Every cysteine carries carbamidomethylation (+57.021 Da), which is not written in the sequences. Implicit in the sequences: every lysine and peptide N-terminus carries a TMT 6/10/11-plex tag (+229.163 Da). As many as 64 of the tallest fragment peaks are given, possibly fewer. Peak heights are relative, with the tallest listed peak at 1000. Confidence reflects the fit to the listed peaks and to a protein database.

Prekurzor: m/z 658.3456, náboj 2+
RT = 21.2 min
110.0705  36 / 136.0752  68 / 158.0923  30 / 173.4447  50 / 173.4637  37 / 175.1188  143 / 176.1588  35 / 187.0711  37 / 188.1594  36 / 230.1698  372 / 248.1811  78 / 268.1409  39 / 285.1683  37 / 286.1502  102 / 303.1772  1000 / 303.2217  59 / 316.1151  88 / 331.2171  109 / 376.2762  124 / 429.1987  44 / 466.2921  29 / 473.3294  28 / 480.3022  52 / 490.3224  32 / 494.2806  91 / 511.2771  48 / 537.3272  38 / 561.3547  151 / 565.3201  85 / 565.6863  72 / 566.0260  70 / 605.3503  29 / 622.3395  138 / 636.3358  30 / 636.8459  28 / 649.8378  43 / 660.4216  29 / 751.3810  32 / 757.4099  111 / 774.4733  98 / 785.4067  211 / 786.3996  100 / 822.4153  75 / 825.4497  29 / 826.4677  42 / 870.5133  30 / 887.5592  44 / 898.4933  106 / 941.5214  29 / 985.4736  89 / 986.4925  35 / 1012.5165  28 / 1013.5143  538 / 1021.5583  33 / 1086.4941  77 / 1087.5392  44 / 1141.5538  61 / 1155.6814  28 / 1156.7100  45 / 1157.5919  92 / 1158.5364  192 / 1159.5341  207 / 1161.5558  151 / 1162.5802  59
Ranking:
#1 TYAGYLDQR (0.99)
Modified residues: only the fixed ones
Monoisotopic mass: 1314.6771 Da
Error: -0.3 ppm
Explained intensity: 57%
Bonds covered: 8 of 8
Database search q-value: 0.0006
What each peak is: [(175.1188, "y1"), (303.1772, "y2"), (751.3810, "y6"), (822.4153, "y7"), (985.4736, "y8"), (331.2171, "b1"), (494.2806, "b2"), (565.3201, "b3"), (622.3395, "b4"), (785.4067, "b5"), (898.4933, "b6"), (1013.5143, "b7"), (158.0923, "y1-NH3"), (285.1683, "y2-H2O"), (286.1502, "y2-NH3"), (303.2217, "a1"), (466.2921, "a2"), (537.3272, "a3"), (757.4099, "a5"), (649.8378, "prec-NH3^2+"), (136.0752, "immonium Y"), (230.1698, "tag ion")]

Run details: This one is from Arabidopsis thaliana. Experimental condition: material: seedling. Cleaved with trypsin. Fragmentation by HCD; spectra measured on Q Exactive.